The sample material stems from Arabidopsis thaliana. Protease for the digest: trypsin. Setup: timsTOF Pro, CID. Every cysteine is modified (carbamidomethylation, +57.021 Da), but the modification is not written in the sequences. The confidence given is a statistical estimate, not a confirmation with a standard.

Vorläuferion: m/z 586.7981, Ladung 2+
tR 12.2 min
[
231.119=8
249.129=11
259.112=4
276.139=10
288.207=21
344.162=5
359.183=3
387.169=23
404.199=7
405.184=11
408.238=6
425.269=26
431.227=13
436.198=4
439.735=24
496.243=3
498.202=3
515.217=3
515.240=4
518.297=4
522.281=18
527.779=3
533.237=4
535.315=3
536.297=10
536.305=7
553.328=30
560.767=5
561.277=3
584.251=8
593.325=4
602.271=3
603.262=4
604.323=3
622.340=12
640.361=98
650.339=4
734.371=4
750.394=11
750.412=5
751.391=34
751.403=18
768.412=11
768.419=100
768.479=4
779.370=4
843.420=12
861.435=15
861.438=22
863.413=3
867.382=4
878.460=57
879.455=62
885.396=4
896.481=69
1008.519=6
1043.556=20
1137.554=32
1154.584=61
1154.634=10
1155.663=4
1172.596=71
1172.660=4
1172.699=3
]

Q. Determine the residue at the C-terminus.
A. It is arginine (R).

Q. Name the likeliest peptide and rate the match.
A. EFQQSQHLR
Posterior probability: 0.99
Could also be: none

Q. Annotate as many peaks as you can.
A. 288.207 (y2); 425.269 (y3); 553.328 (y4); 640.361 (y5); 768.412 (y6); 896.481 (y7); 1043.556 (y8); 522.281 (y8(2+)); 405.184 (b3); 533.237 (b4); 885.396 (b7); 408.238 (y3-17); 535.315 (y4-18); 536.297 (y4-17); 622.340 (y5-18); 750.412 (y6-18); 751.391 (y6-17); 878.460 (y7-18); 879.455 (y7-17); 439.735 (y7-18(2+)); 259.112 (b2-18); 387.169 (b3-18); 515.240 (b4-18); 602.271 (b5-18); 867.382 (b7-18); 249.129 (a2); 1172.596 (prec); 276.139 (internal FQ); 344.162 (internal QQS); 404.199 (internal FQQ)